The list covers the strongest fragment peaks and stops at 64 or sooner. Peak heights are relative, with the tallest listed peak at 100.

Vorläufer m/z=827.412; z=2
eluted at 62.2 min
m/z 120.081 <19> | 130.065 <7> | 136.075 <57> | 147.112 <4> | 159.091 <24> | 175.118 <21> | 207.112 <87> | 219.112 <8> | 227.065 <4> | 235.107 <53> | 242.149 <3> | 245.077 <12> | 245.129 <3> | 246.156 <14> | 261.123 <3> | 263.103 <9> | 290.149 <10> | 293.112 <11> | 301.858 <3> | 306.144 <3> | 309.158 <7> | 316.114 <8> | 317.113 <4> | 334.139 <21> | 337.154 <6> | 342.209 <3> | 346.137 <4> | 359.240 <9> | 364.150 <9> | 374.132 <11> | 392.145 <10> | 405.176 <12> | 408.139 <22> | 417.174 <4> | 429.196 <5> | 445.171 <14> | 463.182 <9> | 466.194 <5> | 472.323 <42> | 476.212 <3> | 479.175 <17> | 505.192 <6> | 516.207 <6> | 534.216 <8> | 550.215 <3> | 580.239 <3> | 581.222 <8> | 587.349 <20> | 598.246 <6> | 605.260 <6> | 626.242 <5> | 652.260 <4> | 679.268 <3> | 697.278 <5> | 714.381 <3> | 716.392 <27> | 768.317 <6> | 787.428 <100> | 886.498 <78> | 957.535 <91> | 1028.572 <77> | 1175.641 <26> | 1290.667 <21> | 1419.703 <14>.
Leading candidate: AYEDFAAVAEDLIAR (0.99)
Share of listed intensity explained: 87%
Bonds covered: 13 of 14
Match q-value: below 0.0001
Observed mass: 1652.809 Da
Order taken from the database: A1-Y2
Ions assigned:
m/z 120.081 <19> <immonium F> | 130.065 <7> <none> | 136.075 <57> <immonium Y> | 147.112 <4> <none> | 159.091 <24> <none> | 175.118 <21> <y1> | 207.112 <87> <a2> | 219.112 <8> <int FA> | 227.065 <4> <int ED-H2O> | 235.107 <53> <b2> | 242.149 <3> <int AAV> | 245.077 <12> <int ED> | 245.129 <3> <none> | 246.156 <14> <y2> | 261.123 <3> <none> | 263.103 <9> <int DF> | 290.149 <10> <int FAA> | 293.112 <11> <int YE> | 301.858 <3> <none> | 306.144 <3> <none> | 309.158 <7> <none> | 316.114 <8> <int AED> | 317.113 <4> <none> | 334.139 <21> <int DFA> | 337.154 <6> <none> | 342.209 <3> <y3-NH3> | 346.137 <4> <b3-H2O> | 359.240 <9> <y3> | 364.150 <9> <b3> | 374.132 <11> <int EDF-H2O> | 392.145 <10> <int EDF> | 405.176 <12> <int DFAA> | 408.139 <22> <int YED> | 417.174 <4> <none> | 429.196 <5> <int AEDL> | 445.171 <14> <none> | 463.182 <9> <int EDFA> | 466.194 <5> <none> | 472.323 <42> <y4> | 476.212 <3> <none> | 479.175 <17> <b4> | 505.192 <6> <none> | 516.207 <6> <none> | 534.216 <8> <none> | 550.215 <3> <none> | 580.239 <3> <none> | 581.222 <8> <none> | 587.349 <20> <y5> | 598.246 <6> <a5> | 605.260 <6> <none> | 626.242 <5> <b5> | 652.260 <4> <none> | 679.268 <3> <b6-H2O> | 697.278 <5> <b6> | 714.381 <3> <none> | 716.392 <27> <y6> | 768.317 <6> <b7> | 787.428 <100> <y7> | 886.498 <78> <y8> | 957.535 <91> <y9> | 1028.572 <77> <y10> | 1175.641 <26> <y11> | 1290.667 <21> <y12> | 1419.703 <14> <y13>.

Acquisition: The protease here was trypsin. Spectra from Q Exactive, fragmentation method HCD.